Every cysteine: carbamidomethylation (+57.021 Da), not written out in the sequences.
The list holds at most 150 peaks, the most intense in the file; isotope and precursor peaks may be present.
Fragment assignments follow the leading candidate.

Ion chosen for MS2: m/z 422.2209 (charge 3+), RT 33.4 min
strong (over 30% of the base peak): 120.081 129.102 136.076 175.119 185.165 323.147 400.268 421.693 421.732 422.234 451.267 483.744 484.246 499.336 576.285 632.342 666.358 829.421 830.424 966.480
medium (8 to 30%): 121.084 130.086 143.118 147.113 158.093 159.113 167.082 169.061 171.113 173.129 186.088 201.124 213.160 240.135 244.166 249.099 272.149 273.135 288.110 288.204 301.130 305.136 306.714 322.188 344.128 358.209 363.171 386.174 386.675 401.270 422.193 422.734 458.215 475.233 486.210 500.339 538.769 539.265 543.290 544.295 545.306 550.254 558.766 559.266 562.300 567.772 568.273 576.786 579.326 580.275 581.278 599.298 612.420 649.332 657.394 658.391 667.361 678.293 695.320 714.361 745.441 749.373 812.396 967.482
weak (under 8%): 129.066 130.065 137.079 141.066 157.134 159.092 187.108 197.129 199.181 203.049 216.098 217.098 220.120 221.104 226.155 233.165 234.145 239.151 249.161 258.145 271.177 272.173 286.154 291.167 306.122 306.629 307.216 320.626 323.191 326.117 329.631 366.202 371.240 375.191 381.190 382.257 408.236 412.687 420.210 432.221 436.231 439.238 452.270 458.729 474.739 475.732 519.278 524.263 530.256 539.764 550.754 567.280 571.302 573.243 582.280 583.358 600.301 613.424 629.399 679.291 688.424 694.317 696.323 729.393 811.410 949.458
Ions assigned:
175.119,y1 +R
288.204,y2 +L
451.267,y3 +Y
579.326,y4 +Q
666.358,y5 +S
829.421,y6 +Y
966.480,y7 +H
483.744,y7++
576.285,y9++ +GQ
171.113,b2 +LG
436.231,b4 +QH
599.298,b5 +Y
158.093,y1-NH3
562.300,y4-NH3
649.332,y5-NH3
811.410,y6-H2O
812.396,y6-NH3
949.458,y7-NH3
474.739,y7-H2O++
475.233,y7-NH3++
538.769,y8-H2O++
539.265,y8-NH3++
567.280,y9-H2O++
567.772,y9-NH3++
143.118,a2
271.177,a3
408.236,a4
571.302,a5
186.088,internal GQ
216.098,internal SQ
273.135,internal HY-CO
301.130,internal HY
323.147,internal GQH
486.210,internal GQHY
136.076,imm Y
137.079,imm Y isotope
452.270,y3 isotope
475.732,y7-NH3++ isotope
484.246,y7++ isotope
539.764,y8-NH3++ isotope
568.273,y9-NH3++ isotope
576.786,y9++ isotope
600.301,b5 isotope
667.361,y5 isotope
830.424,y6 isotope
967.482,y7 isotope
Suggested sequence: LGQHYSQYLR
Certainty: very high
Mods: none | Molecular formula: C57H85N17O16 | Calculated monoisotopic mass: 1263.6360 Da | Matched intensity: 43% | Backbone bonds with an ion: 9 of 9 | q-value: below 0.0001 | Measured neutral mass: 1263.641 Da | Residues whose order the peaks leave open: none

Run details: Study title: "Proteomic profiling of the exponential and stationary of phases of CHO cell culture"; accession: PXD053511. The sample is from Cricetulus griseus. Recorded for this sample: strain: CHO-K1GS (non-antibody producing); material: cell pellet; medium: CD FortiCHO with 4 mM L-glutamine; treatment: cycloheximide before harvest; dose: 100 µg/ml for 5 min; time: 96 h (exponential phase). Protease for the digest: trypsin. Instrument and fragmentation method: Orbitrap Eclipse, HCD.